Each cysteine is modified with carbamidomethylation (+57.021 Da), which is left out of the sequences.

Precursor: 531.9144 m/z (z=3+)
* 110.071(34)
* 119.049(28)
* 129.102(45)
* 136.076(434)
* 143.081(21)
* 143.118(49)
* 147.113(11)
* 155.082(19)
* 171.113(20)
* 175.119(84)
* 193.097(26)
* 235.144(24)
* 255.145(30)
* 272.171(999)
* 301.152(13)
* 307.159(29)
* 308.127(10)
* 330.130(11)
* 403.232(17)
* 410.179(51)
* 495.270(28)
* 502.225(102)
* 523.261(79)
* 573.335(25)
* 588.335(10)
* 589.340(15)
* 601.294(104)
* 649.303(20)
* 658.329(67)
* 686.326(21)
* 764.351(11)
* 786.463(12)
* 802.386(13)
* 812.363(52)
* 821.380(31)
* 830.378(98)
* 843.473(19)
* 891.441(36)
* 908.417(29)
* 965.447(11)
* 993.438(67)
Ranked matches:
1. TGHNIYSGYVDDPR, probability 99%
PTMs: none | Theoretical neutral mass: 1592.7219 Da | Precursor error: -0.4 ppm | Explained intensity: 84% | Cleavages seen: 9 of 13 | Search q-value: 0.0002 | Observed mass: 1592.721 Da
Explained peaks: [(272.171, "y2"), (136.076, "imm. Y"), (601.294, "y5"), (502.225, "y4"), (830.378, "b8"), (175.119, "y1"), (523.261, "b5"), (658.329, "a6"), (993.438, "b9"), (812.363, "b8-H2O"), (410.179, "b4"), (110.071, "imm. H"), (821.380, "y7"), (255.145, "y2-NH3"), (908.417, "y8"), (495.270, "a5"), (686.326, "b6"), (301.152, "y5++"), (802.386, "a8"), (330.130, "int. VDD"), (764.351, "y6"), (965.447, "a9")]

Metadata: The analysed material came from Nematostella vectensis. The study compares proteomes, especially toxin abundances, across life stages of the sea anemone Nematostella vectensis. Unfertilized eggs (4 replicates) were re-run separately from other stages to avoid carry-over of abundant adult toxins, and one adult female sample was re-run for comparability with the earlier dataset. The proteins were cleaved with trypsin. The peptides were measured on Q Exactive. Processing: isotope clusters collapsed and converted to charge 1; other peaks left as measured.